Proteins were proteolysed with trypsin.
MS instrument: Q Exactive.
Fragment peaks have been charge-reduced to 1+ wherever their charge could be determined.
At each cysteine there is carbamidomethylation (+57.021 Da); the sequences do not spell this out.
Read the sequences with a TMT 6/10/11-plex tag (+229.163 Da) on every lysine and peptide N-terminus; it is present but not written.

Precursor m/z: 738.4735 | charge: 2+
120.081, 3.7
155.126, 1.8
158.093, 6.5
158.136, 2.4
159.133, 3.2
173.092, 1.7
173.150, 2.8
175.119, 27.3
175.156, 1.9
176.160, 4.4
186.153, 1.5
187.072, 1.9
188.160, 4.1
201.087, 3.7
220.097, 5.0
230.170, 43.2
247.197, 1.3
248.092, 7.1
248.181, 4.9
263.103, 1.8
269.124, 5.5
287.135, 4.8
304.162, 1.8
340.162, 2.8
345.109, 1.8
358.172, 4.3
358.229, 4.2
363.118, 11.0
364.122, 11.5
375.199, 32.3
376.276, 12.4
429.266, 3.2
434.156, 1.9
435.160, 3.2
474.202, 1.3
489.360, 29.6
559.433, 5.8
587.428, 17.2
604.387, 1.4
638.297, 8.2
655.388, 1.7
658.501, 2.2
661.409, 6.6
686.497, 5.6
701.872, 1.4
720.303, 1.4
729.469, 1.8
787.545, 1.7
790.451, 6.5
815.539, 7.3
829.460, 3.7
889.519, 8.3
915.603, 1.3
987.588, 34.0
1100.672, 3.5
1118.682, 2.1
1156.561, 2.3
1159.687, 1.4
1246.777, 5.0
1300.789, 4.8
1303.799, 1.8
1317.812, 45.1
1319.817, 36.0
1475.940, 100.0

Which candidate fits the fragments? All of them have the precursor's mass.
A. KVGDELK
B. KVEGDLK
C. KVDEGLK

Choice B, KVEGDLK.

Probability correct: 0.98
Annotation:
230.170,whole tag
376.276,y1
489.360,y2
559.433,a1
587.428,b1
604.387,y3
658.501,a2
661.409,y4
686.497,b2
729.469,precursor-H2O(2+)
787.545,a3
790.451,y5
815.539,b3
889.519,y6
987.588,b5
1100.672,b6
1475.940,precursor